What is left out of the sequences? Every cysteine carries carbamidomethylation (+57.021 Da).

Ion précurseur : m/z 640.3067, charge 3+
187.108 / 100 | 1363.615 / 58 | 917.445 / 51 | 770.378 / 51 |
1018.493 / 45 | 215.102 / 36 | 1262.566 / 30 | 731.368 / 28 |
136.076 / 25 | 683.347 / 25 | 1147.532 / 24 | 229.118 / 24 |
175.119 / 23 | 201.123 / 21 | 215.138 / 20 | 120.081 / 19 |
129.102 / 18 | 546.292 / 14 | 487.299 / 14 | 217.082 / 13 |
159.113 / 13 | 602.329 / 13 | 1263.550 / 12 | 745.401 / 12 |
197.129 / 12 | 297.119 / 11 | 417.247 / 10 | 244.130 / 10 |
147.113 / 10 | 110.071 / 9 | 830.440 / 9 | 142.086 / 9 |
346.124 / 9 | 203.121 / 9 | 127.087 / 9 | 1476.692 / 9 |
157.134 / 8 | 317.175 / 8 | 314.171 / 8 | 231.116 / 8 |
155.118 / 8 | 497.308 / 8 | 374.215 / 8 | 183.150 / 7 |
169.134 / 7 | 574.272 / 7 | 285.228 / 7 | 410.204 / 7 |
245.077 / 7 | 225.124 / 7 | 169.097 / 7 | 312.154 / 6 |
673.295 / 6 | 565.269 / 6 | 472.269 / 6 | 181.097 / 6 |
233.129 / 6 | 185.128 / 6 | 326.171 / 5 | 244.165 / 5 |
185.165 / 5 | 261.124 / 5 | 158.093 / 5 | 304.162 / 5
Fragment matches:
y1 +R 175.119
y2 +E 304.162
y3 +L 417.247
y4 +E 546.292
y5 +H 683.347
y6 +S 770.378
y7 +F 917.445
y8 +T 1018.493
y9 +E 1147.532
y9²⁺ 574.272
y10 +D 1262.566
y11 +T 1363.615
y12 +L 1476.692
b2 +DV 215.102
b3 +V 314.171
y1-NH3 158.093
y9-H2O²⁺ 565.269
a2 187.108
internal LT-H2O 197.129
internal VE-CO 201.123
internal LT 215.138
internal TD 217.082
internal VE 229.118
internal DE 245.077
internal TDE 346.124
imm(H) 110.071
imm(F) 120.081
First choice: DVVELTDETFSHELER [99%]
Chemical formula: C82H127N21O32; Theoretical neutral mass: 1917.8956 Da; Share of listed intensity explained: 65%; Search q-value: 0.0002; Source protein: Protein disulfide-isomerase (LOC409911, A0A7M7TFL1); Protein's organism: Apis mellifera; Neutral mass: 1917.898 Da

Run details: Sample species: Apis mellifera. The proteins were cleaved with trypsin. The peptides were measured on Q Exactive.